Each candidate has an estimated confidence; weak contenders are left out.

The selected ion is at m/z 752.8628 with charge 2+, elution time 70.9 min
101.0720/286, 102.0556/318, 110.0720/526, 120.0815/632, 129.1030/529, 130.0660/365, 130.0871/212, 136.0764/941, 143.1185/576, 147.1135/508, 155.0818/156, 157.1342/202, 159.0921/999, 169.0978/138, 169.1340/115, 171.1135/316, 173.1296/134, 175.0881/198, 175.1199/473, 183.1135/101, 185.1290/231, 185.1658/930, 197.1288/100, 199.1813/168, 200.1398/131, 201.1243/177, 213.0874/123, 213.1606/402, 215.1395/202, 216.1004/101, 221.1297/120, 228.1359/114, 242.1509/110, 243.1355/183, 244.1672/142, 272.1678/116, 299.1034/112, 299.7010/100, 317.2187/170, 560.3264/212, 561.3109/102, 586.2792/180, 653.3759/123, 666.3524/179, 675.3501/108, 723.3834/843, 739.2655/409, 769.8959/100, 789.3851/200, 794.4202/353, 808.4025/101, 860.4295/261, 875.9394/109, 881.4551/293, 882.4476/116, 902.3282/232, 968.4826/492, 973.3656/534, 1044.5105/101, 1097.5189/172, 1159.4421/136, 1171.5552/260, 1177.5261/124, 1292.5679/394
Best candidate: IVDDW(ox)ANDGWGLK, 75%
Observed mass: 1503.711 Da
Labelled peaks:
  147.11 y1
  317.22 y3
  560.33 y5
  675.35 y6
  789.39 y7
  860.43 y8
  1177.53 y10
  1292.57 y11
  213.16 b2
  129.10 y1-H2O
  130.09 y1-NH3
  1044.51 y9-H2O
  185.17 a2
  159.09 imm. W

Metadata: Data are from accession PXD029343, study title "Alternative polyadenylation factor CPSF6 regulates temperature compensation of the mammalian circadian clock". Sample organism: Homo sapiens. Experimental condition: strain: U-2 OS; material: cells. Cleavage enzyme: trypsin. Instrument = Q Exactive HF; fragmentation = HCD.